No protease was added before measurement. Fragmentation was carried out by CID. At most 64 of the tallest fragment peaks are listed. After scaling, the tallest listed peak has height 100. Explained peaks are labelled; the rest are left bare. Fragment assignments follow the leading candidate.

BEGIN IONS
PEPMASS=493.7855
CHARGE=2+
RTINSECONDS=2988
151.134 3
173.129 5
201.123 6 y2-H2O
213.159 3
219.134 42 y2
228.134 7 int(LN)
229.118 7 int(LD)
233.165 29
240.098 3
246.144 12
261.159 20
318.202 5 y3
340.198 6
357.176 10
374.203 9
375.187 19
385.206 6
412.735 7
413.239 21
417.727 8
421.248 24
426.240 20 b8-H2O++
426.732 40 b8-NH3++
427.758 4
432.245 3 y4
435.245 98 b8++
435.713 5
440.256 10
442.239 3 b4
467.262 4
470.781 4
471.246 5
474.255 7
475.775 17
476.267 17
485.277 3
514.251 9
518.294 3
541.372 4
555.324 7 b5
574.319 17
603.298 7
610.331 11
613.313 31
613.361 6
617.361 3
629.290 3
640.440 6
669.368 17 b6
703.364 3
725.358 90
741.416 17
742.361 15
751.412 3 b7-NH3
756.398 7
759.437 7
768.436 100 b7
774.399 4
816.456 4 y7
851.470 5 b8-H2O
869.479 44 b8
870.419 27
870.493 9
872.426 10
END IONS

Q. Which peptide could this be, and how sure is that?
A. GLDRLNVTV, 99%
Looks chimeric with: ALAEEVEQV (2+), giving 246.144 y2 | 375.187 y3 | 385.206 b4 | 474.255 y4 | 514.251 b5 | 603.298 y5 | 742.361 b7 | 870.419 b8